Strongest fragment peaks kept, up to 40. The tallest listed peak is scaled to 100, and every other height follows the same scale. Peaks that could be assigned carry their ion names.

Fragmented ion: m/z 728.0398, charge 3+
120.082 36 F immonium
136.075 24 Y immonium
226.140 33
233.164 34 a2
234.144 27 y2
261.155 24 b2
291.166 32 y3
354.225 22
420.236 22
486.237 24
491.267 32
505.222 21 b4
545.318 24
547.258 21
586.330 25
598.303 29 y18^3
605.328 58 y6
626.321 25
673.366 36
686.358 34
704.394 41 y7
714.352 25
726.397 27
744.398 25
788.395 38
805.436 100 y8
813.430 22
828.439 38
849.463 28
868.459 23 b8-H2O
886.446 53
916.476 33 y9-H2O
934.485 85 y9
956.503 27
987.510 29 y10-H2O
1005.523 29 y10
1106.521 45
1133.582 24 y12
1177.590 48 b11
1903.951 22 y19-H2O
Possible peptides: {"FLEDPKGVYGAAETVNSIGSK": "70%", "FLDDPKGIYGAAETVNSIGSK": "30%"}
The fragments do not clearly separate these candidates.
Observed mass: 2181.098 Da

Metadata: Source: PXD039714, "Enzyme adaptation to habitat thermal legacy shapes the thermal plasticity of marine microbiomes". Sample conditions: organism: marine sediment microbial community; material: marine sediment proteome. Cleavage enzyme: trypsin. What were the spectra measured on? TripleTOF 5600.